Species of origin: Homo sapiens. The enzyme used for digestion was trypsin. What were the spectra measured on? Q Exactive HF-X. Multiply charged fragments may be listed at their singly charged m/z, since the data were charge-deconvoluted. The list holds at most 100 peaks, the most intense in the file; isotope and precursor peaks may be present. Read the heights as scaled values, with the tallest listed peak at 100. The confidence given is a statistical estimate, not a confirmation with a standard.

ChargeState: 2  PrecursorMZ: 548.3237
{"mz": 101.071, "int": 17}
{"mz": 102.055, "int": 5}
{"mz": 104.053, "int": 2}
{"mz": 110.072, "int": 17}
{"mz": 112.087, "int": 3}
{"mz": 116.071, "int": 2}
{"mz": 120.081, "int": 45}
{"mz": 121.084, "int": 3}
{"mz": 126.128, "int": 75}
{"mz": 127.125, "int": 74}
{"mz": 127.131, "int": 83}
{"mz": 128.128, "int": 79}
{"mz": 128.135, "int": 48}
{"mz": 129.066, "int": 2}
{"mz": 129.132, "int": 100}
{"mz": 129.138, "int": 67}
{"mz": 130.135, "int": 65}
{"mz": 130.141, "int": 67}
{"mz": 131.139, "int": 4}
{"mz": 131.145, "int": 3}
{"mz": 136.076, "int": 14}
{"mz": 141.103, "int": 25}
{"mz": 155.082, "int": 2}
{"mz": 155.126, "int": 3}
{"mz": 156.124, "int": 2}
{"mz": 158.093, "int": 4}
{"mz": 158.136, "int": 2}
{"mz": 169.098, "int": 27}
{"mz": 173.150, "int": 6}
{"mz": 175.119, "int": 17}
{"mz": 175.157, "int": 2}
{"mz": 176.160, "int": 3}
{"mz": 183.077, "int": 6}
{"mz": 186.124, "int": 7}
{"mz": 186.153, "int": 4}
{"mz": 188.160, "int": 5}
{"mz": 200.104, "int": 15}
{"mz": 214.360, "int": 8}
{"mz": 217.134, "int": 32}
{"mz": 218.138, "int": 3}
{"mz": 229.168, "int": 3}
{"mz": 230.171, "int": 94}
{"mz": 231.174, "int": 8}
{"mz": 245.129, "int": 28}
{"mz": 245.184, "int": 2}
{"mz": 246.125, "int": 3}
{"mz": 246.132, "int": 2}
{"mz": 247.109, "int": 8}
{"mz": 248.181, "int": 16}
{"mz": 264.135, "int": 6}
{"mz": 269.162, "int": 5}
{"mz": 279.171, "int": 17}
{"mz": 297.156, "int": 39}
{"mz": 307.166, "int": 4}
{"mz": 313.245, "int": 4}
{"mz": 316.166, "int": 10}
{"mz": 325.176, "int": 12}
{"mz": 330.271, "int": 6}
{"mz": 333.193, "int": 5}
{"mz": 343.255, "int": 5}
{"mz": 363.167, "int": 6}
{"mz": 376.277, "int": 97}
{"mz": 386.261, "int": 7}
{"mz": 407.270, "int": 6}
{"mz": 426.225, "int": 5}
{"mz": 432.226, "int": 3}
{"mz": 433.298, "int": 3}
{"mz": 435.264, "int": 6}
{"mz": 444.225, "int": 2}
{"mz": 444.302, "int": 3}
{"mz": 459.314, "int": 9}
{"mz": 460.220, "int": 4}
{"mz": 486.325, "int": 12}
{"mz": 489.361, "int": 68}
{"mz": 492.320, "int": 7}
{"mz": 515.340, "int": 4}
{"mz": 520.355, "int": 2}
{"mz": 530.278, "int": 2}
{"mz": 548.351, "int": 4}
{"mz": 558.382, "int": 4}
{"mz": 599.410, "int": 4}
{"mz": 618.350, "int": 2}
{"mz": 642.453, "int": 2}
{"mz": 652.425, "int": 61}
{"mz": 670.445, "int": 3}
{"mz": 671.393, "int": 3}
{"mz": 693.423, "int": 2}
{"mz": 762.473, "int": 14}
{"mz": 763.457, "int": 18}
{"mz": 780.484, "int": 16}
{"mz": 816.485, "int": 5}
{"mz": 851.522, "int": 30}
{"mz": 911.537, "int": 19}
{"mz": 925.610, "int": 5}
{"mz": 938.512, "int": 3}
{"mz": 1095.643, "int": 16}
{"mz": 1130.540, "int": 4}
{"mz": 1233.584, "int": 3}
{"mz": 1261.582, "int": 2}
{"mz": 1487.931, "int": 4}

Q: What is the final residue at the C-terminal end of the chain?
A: Lysine, K.

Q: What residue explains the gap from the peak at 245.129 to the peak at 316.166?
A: The two peaks differ by 71.037; this matches alanine (A), residue mass 71.037.

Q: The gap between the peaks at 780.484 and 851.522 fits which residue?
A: gap=71.038; residue=alanine (A); residue mass=71.037

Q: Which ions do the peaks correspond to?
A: {"376.277": "y1 +K[TMT6plex]", "489.361": "y2 +L", "652.425": "y3 +Y", "780.484": "y4 +Q", "851.522": "y5 +A", "245.129": "b2 +FP", "316.166": "b3 +A", "444.225": "b4 +Q", "762.473": "y4-H2O", "763.457": "y4-NH3", "217.134": "a2", "1095.643": "parent", "141.103": "internal-PA-CO", "169.098": "internal-PA", "200.104": "internal-AQ", "297.156": "internal-PAQ", "363.167": "internal-AQY", "460.220": "internal-PAQY", "101.071": "immonium Q", "120.081": "immonium F", "136.076": "immonium Y", "230.171": "intact tag", "126.128": "reporter ion", "127.125": "reporter ion", "127.131": "reporter ion", "128.128": "reporter ion", "128.135": "reporter ion", "129.132": "reporter ion", "129.138": "reporter ion", "130.135": "reporter ion", "130.141": "reporter ion", "131.139": "reporter ion", "131.145": "reporter ion", "121.084": "immonium F M+1", "218.138": "a2 M+1", "231.174": "intact tag M+1", "246.132": "b2 M+1"}

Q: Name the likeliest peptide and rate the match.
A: FPAQYLK[TMT6plex]
Match confidence: 95%
Runners-up: none in contention

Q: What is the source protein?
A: Superkiller complex protein 2 (SKIC2, Q15477), residues 1020 to 1026.

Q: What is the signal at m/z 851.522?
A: The signal at m/z 851.522 is annotated y5: the last 5 residues (AQYLK), charge 1+.

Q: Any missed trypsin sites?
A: Count: 0.